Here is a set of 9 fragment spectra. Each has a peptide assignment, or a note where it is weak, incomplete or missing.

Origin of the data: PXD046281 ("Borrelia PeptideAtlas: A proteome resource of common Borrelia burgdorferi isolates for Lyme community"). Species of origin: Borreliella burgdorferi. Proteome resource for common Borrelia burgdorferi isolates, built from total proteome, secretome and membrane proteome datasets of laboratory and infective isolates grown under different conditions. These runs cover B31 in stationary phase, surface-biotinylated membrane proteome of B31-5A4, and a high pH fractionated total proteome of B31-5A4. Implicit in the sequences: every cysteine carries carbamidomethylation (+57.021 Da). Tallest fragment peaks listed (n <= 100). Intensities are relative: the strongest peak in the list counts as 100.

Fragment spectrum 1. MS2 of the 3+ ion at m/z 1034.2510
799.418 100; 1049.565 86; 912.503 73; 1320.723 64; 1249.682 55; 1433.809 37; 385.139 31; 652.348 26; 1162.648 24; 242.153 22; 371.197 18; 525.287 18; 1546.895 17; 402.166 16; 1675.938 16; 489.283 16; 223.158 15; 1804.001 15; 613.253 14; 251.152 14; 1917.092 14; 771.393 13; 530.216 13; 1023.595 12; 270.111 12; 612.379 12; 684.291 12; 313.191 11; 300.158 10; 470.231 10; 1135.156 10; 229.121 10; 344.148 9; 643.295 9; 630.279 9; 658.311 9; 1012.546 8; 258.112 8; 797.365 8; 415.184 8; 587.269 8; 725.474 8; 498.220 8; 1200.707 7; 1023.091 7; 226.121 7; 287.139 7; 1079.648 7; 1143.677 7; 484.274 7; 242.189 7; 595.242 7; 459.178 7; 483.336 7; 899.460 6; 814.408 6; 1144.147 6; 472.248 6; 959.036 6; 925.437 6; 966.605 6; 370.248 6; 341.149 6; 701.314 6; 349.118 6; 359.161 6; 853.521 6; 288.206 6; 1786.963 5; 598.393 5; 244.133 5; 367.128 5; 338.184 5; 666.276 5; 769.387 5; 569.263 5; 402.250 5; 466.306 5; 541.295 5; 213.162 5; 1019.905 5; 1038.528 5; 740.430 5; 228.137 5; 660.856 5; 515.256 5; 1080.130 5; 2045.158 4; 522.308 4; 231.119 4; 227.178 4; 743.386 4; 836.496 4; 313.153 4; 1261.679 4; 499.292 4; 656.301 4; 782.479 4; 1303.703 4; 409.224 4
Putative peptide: no peptide assigned

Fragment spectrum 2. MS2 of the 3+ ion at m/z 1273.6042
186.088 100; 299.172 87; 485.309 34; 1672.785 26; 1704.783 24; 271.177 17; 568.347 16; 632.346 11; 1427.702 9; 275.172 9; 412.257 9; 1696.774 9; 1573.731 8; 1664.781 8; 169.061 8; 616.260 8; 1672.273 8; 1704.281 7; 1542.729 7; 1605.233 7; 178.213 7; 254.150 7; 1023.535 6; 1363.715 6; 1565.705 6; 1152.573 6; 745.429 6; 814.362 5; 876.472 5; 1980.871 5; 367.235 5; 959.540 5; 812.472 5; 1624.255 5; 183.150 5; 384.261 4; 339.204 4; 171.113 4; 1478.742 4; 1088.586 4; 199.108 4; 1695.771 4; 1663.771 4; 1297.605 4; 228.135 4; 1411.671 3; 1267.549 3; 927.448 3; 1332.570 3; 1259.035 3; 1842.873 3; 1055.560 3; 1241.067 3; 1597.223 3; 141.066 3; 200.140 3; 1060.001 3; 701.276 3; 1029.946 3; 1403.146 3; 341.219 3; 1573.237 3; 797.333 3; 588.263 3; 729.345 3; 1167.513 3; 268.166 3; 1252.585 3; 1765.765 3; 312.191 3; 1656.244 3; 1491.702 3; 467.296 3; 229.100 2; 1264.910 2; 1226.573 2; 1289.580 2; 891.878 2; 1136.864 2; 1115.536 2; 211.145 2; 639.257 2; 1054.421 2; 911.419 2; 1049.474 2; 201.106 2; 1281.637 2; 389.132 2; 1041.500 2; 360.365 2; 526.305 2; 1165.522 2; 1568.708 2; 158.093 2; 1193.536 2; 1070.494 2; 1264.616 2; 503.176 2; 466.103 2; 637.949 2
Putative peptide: unidentified

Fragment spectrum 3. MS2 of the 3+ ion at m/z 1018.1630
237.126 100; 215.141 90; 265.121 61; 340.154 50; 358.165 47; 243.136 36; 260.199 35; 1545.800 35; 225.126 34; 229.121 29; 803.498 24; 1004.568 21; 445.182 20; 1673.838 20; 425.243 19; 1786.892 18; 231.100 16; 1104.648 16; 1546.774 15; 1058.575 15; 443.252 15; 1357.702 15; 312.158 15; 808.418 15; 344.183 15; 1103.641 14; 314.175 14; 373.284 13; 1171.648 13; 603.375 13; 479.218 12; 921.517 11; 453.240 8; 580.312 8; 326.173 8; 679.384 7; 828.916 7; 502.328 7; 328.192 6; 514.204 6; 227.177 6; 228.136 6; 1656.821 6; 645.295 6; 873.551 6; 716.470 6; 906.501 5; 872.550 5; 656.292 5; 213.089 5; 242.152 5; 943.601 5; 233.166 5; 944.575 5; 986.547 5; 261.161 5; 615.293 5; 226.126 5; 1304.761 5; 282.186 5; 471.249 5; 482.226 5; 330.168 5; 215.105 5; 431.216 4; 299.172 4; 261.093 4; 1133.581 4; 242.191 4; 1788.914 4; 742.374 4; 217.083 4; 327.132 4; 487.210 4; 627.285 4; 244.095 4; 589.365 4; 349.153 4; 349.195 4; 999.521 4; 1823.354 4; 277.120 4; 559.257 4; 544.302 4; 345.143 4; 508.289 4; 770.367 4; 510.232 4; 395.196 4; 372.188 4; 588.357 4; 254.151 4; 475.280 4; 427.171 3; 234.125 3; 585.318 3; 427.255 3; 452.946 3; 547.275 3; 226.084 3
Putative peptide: no peptide assigned

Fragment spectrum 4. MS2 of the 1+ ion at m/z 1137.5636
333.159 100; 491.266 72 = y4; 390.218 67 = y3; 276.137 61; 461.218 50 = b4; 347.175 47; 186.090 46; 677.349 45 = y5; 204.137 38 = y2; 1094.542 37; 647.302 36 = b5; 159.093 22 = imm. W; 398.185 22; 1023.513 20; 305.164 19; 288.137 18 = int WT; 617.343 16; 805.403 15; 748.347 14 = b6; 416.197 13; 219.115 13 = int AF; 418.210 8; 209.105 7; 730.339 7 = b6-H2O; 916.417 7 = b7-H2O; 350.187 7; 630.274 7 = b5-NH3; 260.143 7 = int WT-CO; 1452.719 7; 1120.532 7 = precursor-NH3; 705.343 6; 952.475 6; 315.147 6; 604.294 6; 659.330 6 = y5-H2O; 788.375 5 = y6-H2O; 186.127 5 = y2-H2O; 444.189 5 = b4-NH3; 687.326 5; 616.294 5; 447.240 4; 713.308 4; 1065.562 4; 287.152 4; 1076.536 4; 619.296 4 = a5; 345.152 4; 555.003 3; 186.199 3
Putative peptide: [Acetyl]-AAFQ[Deamidated]WTWGK, 0.60; else [Acetyl]-AAFQWTWGK at M+1, 0.30

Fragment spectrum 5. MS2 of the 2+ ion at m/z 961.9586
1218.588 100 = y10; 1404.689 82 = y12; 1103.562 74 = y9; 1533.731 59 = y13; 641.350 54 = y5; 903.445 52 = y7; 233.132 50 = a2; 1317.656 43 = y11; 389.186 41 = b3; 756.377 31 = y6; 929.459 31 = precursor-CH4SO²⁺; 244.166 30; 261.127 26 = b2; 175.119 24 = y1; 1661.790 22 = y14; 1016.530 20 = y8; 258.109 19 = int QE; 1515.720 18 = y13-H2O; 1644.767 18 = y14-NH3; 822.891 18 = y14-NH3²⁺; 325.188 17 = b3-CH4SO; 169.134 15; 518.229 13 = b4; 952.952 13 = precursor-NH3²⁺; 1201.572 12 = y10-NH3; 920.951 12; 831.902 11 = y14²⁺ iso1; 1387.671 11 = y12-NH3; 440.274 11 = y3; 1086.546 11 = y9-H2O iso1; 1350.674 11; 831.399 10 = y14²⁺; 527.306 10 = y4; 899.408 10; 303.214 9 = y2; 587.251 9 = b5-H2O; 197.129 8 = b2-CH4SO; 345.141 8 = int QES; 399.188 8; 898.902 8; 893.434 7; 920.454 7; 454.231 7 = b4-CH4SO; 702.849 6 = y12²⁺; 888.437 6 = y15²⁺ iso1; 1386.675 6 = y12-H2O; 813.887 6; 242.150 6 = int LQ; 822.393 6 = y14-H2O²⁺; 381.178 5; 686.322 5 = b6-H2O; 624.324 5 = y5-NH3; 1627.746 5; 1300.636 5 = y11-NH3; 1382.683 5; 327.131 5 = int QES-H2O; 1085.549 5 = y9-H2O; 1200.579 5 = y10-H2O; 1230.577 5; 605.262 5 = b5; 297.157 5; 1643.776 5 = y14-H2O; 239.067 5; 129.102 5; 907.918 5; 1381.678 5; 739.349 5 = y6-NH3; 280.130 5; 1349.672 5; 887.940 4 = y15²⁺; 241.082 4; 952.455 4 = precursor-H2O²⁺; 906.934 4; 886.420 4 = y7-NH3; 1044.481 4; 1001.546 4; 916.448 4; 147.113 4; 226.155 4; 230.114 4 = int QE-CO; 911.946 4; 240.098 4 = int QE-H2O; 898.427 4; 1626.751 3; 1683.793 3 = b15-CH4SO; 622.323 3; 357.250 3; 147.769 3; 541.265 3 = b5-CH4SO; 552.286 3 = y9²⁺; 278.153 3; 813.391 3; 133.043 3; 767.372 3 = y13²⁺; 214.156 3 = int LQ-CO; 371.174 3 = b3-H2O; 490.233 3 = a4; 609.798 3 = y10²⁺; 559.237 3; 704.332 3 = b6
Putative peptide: M[Oxidation]LQESVDSLFDNSHKR at M+1, 0.99
PTMs: oxidation on M1
Calculated mass: 1920.9000 Da

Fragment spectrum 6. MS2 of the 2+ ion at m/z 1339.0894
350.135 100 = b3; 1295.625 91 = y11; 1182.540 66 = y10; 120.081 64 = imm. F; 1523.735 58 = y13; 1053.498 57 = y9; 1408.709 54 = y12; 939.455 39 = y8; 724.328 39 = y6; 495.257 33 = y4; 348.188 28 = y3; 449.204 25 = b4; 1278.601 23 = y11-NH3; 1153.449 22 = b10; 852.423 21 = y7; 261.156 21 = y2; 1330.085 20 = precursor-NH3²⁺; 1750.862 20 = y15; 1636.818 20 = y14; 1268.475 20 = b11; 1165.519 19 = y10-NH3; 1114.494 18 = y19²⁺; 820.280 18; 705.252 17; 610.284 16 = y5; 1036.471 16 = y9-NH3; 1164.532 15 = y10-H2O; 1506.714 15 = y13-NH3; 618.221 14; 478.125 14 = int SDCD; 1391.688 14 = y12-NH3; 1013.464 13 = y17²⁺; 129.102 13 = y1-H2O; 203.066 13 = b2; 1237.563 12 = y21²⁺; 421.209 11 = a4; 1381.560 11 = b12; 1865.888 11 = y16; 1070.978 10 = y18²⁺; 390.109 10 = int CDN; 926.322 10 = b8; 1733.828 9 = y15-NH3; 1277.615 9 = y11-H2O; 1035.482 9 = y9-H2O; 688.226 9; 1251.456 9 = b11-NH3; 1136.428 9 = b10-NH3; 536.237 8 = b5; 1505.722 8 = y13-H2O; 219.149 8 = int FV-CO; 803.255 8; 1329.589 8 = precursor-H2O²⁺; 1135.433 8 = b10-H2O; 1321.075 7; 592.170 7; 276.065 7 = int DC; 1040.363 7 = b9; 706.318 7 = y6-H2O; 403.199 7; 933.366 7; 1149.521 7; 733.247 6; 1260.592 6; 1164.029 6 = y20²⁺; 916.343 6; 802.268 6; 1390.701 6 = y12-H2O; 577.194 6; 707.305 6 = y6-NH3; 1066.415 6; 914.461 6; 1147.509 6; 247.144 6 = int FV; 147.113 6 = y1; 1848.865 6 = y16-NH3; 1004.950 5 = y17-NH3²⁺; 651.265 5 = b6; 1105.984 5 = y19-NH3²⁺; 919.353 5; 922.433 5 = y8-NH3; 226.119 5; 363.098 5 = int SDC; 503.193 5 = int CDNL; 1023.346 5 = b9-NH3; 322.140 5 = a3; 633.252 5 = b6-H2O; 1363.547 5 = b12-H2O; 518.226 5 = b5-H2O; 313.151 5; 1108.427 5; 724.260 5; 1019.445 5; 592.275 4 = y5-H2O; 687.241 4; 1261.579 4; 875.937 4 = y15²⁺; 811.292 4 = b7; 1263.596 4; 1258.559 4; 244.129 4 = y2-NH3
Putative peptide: SDFVSDCDNLDILENSKNDFSNK at M+1, 0.99
PTMs: only the fixed ones
Calculated mass: 2675.1657 Da

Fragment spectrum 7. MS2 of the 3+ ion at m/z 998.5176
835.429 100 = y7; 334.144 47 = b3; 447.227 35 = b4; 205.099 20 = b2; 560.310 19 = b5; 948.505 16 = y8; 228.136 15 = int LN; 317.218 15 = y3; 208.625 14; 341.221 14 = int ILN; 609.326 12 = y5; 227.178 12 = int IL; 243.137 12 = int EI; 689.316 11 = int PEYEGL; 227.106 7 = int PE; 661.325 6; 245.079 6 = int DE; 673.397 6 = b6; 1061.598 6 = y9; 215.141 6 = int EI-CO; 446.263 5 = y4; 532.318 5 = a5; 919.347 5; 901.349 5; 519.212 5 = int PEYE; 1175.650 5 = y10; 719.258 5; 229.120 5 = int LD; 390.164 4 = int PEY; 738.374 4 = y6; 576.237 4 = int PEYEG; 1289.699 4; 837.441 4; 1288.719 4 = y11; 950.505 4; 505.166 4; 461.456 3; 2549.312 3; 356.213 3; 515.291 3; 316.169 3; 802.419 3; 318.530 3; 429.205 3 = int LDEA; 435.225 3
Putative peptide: GFEILIMDDELDEAILNLIPEYEGLK at M+1, 0.90
PTMs: none
Calculated mass: 2991.5039 Da

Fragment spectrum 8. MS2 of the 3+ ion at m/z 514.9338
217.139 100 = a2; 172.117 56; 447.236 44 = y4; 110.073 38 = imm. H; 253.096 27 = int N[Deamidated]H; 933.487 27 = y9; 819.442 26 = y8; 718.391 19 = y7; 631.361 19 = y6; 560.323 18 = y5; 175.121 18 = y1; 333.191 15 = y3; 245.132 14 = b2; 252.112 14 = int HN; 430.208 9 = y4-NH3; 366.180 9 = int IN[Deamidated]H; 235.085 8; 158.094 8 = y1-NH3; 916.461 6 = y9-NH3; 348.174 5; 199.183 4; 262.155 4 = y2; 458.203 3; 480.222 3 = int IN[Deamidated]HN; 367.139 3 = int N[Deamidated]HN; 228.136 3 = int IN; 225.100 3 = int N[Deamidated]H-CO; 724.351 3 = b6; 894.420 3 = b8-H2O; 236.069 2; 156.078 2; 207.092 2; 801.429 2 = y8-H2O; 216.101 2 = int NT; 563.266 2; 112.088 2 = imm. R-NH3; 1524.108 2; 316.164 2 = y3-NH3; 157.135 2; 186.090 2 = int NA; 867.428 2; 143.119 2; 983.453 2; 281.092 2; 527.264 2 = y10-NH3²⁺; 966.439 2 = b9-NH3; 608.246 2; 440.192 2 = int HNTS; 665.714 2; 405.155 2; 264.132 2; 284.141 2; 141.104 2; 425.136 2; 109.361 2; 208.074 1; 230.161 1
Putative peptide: MIIN[Deamidated]HNTSAINASR, 0.90; else MIINHN[Deamidated]TSAINASR, 0.05
PTMs: deamidation on N4
Calculated mass: 1541.7620 Da

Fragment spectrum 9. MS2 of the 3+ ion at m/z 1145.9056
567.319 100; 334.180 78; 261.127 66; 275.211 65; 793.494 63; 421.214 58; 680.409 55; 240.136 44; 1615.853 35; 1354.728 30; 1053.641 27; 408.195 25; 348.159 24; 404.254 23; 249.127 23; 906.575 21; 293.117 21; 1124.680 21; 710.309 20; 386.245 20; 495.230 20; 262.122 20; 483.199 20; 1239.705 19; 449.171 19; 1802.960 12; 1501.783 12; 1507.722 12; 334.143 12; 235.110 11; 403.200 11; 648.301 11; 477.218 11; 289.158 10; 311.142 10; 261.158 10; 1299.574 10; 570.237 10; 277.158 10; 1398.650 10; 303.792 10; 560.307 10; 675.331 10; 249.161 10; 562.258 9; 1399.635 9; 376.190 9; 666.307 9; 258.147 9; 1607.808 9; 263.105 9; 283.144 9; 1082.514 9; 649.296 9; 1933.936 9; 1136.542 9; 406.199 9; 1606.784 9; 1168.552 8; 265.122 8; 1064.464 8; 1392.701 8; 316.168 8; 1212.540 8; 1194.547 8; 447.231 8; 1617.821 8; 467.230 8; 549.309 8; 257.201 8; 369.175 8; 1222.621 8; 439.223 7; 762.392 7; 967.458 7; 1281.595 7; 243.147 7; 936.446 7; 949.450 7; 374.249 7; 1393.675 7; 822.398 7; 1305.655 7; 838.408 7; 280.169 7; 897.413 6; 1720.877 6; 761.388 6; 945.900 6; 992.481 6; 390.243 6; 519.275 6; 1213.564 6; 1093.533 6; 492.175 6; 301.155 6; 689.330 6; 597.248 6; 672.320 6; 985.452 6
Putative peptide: unidentified